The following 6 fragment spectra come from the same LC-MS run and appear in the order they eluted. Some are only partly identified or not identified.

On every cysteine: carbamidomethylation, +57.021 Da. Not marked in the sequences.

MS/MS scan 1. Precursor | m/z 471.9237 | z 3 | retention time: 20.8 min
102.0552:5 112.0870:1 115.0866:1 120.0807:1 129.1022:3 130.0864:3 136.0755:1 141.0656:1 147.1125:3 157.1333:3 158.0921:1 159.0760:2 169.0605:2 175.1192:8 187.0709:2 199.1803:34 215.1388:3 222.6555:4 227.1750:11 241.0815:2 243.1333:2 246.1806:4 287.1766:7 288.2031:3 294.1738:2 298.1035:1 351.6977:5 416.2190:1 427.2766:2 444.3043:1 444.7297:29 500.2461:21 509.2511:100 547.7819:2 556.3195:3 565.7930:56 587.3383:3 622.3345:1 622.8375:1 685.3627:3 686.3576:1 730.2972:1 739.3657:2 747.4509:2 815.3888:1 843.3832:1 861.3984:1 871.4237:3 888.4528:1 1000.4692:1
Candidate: [Acetyl]-KLLEGEEERLR (prob. 0.90)
Fragment matches: 102.0552 imm E; 112.0870 imm R-NH3; 158.0921 y1-NH3; 159.0760 internal EG-CO; 169.0605 internal EG-H2O; 175.1192 y1; 187.0709 internal EG; 199.1803 internal LL-CO; 215.1388 internal LE-CO; 222.6555 y3(2+); 227.1750 internal LL; 243.1333 internal LE; 287.1766 y4(2+); 288.2031 y2; 351.6977 y5(2+); 416.2190 y6(2+); 427.2766 y3-NH3; 444.3043 y3; 444.7297 y7(2+); 500.2461 y8-H2O(2+); 509.2511 y8(2+); 556.3195 y4-NH3; 565.7930 y9(2+); 622.3345 y10(2+); 622.8375 y10(2+) 13C; 685.3627 y5-NH3; 871.4237 y7-NH3; 888.4528 y7; 1000.4692 y8-NH3

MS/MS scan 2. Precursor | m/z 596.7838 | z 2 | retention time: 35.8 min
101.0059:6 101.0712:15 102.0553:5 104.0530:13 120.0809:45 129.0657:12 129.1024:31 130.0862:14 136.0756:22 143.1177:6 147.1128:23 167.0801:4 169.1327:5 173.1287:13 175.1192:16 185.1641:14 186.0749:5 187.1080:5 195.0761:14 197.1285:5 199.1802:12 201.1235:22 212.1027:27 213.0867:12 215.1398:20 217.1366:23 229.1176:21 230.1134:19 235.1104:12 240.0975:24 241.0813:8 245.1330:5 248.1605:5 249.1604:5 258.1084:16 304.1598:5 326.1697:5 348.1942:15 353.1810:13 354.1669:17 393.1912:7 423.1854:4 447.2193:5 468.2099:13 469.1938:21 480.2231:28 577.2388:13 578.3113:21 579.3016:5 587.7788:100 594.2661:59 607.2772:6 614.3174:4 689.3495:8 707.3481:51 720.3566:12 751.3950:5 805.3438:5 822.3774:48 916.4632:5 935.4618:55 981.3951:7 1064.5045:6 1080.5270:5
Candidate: QELDLNSSMR (prob. 0.99)
Fragment matches: 101.0712 a1; 102.0553 imm E; 104.0530 imm M; 175.1192 y1; 201.1235 internal LD-CO; 229.1176 internal LD; 230.1134 a2; 240.0975 b2-H2O; 241.0813 b2-NH3; 258.1084 b2; 353.1810 b3-H2O; 354.1669 b3-NH3; 393.1912 y3; 468.2099 b4-H2O; 469.1938 b4-NH3; 480.2231 y4; 577.2388 y5-NH3; 587.7788 prec-H2O(2+); 594.2661 y5; 707.3481 y6; 805.3438 y7-NH3; 822.3774 y7; 935.4618 y8; 1064.5045 y9

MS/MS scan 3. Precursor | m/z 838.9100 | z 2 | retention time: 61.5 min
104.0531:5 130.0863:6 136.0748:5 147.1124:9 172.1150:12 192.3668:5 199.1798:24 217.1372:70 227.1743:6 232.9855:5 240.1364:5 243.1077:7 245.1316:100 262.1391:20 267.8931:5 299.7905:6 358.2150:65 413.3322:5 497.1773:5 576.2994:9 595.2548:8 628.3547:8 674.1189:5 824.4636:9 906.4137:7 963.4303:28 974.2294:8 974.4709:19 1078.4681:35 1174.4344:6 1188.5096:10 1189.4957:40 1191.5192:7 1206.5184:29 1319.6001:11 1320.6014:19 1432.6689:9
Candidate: MILIQDGSQN[Deamidated]TNVDK (prob. 0.65); else MILIQDGSQ[Deamidated]NTNVDK (prob. 0.30)
Same sequence; the site is what is uncertain.
Fragment matches for the leading candidate: 104.0531 imm M; 130.0863 y1-NH3; 147.1124 y1; 199.1798 internal IL-CO; 217.1372 a2; 227.1743 internal IL; 245.1316 b2; 262.1391 y2; 358.2150 b3; 576.2994 y5; 595.2548 y11-NH3(2+); 906.4137 y8; 963.4303 y9; 1078.4681 y10; 1188.5096 y11-H2O; 1189.4957 y11-NH3; 1206.5184 y11; 1319.6001 y12

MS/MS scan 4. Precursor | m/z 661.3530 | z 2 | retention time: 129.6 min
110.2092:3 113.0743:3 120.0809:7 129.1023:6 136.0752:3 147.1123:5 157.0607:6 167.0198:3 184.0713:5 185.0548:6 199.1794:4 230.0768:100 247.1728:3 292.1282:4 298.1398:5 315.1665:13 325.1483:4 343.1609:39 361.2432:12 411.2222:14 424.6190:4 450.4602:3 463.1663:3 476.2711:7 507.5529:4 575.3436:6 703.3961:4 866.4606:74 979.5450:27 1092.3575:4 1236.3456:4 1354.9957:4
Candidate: NN[Deamidated]LIYQVDTLK (prob. 0.60); else N[Deamidated]NLIYQVDTLK (prob. 0.40)
Same sequence; the site is what is uncertain.
Fragment matches for the leading candidate: 129.1023 y1-H2O; 136.0752 imm Y; 147.1123 y1; 230.0768 b2; 292.1282 internal YQ; 315.1665 a3; 325.1483 b3-H2O; 343.1609 b3; 361.2432 y3; 476.2711 y4; 575.3436 y5; 703.3961 y6; 866.4606 y7; 979.5450 y8

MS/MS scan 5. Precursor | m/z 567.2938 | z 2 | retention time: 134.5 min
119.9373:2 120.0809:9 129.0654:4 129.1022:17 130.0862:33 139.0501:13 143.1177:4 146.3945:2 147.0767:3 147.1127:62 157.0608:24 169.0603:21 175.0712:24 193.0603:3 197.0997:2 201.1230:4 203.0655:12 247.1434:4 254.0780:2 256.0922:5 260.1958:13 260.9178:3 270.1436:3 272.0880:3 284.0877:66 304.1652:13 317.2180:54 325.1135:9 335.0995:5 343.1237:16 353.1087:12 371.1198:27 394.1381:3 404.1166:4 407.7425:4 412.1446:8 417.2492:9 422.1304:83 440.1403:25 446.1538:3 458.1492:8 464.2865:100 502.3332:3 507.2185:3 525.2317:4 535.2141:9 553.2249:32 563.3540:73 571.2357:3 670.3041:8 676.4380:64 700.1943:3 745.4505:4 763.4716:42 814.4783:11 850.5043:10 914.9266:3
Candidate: [Gln->pyro-Glu]-QGDSSLVFGIK (prob. 0.99)
Fragment matches: 120.0809 imm F; 129.1022 y1-H2O; 130.0862 y1-NH3; 147.0767 internal SS-CO; 147.1127 y1; 157.0608 internal SS-H2O; 169.0603 b2; 175.0712 internal SS; 201.1230 internal SL; 203.0655 internal DS; 247.1434 internal VF; 256.0922 a3; 260.1958 y2; 284.0877 b3; 304.1652 internal VFG; 317.2180 y3; 343.1237 a4; 353.1087 b4-H2O; 371.1198 b4; 417.2492 internal LVFG; 440.1403 b5-H2O; 458.1492 b5; 464.2865 y4; 553.2249 b6-H2O; 563.3540 y5; 571.2357 b6; 670.3041 b7; 676.4380 y6; 763.4716 y7; 850.5043 y8

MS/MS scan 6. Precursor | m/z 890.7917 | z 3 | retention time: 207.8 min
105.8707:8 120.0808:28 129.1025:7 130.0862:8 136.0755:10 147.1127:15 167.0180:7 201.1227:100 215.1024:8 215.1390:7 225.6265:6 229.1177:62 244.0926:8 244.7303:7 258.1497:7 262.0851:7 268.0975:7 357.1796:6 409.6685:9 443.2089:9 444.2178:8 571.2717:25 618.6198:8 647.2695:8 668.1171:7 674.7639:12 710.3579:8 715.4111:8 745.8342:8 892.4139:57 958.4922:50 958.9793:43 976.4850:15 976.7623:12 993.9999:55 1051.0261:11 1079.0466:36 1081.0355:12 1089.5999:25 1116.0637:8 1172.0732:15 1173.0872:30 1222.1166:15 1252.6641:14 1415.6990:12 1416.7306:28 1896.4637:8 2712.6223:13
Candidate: DIVDAGLAGDTNLYYMALIERGTAK (prob. 0.90)
Fragment matches: 129.1025 y1-H2O; 130.0862 y1-NH3; 136.0755 imm Y; 147.1127 y1; 201.1227 a2; 215.1024 internal VD; 229.1177 b2; 244.0926 internal DAG; 258.1497 y5-NH3(2+); 443.2089 b4; 444.2178 internal ERGT; 571.2717 b6; 958.4922 y17(2+); 993.9999 y18(2+); 1079.0466 y20(2+); 1089.5999 y10; 1172.0732 y22(2+); 1252.6641 y11

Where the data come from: This one is from Homo sapiens. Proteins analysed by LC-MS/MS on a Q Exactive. The sample: method: Q Exactive, LC-MS/MS. Enzyme: trypsin. Fragmented by HCD.